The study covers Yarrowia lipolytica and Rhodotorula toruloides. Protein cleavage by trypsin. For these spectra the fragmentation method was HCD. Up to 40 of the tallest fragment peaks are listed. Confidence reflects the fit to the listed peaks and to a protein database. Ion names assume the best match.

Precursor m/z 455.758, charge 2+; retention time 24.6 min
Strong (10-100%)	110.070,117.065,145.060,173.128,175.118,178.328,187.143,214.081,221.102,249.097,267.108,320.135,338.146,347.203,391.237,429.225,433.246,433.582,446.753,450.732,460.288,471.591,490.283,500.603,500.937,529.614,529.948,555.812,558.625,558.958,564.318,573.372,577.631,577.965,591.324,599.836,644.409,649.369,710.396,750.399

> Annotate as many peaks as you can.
[(110.070, "imm(H)"), (175.118, "y1"), (249.097, "b2-H2O"), (267.108, "b2"), (320.135, "b3-H2O"), (338.146, "b3"), (347.203, "y3"), (391.237, "y7^2"), (446.753, "precursor-H2O^2"), (460.288, "y4"), (564.318, "b5"), (573.372, "y5"), (644.409, "y6")]

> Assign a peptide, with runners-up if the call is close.
EHALLATR - confident, 99%

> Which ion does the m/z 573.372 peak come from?
m/z 573.372 = y5; the last 5 residues (LLATR), charge 1+.

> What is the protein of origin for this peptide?
BY PROTMAP: gi|342320215|gb|EGU12157.1| Proteophosphoglycan 5 [Rhodotorula glutinis ATCC 204091] (FGENESH: predicted gene_11.172, A0A0K3CMY0, Rhodotorula toruloides), residues 222 to 229 (shared; other genes: 3).

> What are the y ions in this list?
y1, y3, y4, y5, y6 and y7.